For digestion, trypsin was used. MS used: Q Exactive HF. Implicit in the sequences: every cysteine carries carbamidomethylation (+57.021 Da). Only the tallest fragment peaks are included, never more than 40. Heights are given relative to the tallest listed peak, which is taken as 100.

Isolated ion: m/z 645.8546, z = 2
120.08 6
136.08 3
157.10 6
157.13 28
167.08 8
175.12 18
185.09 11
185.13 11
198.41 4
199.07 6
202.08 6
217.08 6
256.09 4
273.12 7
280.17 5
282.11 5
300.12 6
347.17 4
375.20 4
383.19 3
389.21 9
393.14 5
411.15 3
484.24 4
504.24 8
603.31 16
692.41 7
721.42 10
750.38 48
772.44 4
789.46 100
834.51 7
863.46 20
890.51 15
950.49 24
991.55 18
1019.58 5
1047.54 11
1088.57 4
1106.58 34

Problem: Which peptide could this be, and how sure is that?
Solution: AIDTTPGFILSR (prob. 0.99)

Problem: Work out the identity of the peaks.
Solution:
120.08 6 immonium F
136.08 3 ?
157.10 6 ?
157.13 28 a2
167.08 8 ?
175.12 18 y1
185.09 11 ?
185.13 11 b2
198.41 4 ?
199.07 6 internal DT-H2O
202.08 6 ?
217.08 6 internal DT
256.09 4 ?
273.12 7 ?
280.17 5 ?
282.11 5 ?
300.12 6 ?
347.17 4 ?
375.20 4 ?
383.19 3 b4-H2O
389.21 9 ?
393.14 5 ?
411.15 3 ?
484.24 4 b5-H2O
504.24 8 ?
603.31 16 ?
692.41 7 y6
721.42 10 ?
750.38 48 ?
772.44 4 y7-NH3
789.46 100 y7
834.51 7 ?
863.46 20 ?
890.51 15 y8
950.49 24 ?
991.55 18 y9
1019.58 5 ?
1047.54 11 ?
1088.57 4 y10-H2O
1106.58 34 y10
Probably mixed in: EDPSLFVDVDR, charge 2, m/z 646.31; its peaks: y3 389.21, y4 504.24, y5 603.31, y6 750.38, y7 863.46, y8 950.49, y9 1047.54